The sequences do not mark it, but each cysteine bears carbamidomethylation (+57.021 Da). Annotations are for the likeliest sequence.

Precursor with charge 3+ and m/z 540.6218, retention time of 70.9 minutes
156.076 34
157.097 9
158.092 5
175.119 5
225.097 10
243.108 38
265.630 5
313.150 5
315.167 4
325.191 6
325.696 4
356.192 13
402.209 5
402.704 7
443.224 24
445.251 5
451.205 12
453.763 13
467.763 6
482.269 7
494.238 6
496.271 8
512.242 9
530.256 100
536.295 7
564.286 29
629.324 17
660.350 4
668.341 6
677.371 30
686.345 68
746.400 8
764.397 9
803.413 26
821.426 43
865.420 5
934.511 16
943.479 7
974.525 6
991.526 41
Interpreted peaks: {"156.08": "y1", "243.11": "y2", "356.19": "y3", "443.22": "y4", "530.26": "y5", "265.63": "y5^2", "629.32": "y6", "315.17": "y6^2", "686.35": "y7", "943.48": "y10", "451.21": "b4", "564.29": "b5", "677.37": "b6", "764.40": "b7", "821.43": "b8", "934.51": "b9", "467.76": "b9^2", "991.53": "b10", "496.27": "b10^2", "225.10": "y2-H2O", "512.24": "y5-H2O", "668.34": "y7-H2O", "660.35": "b6-NH3", "746.40": "b7-H2O", "803.41": "b8-H2O", "402.21": "b8-H2O^2", "402.70": "b8-NH3^2", "158.09": "a2", "536.30": "a5", "157.10": "internal GV"}
Sequence: NAQHLLSGLGVSSLSH
Chance of being right: 99%
Alternatives: -
Calculated mass: 1618.8427 Da
Mass error: +0.5 ppm
Bonds covered: 12 of 15
Measured neutral mass: 1618.844 Da
Termini: one end was not made by the enzyme
Stretches of unproven order: N1-H4

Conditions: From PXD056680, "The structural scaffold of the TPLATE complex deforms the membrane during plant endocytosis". Organism(s): Arabidopsis thaliana. The study determines the structure and flexibility of the plant TPLATE endocytic complex by integrative structural approaches including crosslinking mass spectrometry. Proteins were proteolysed with trypsin.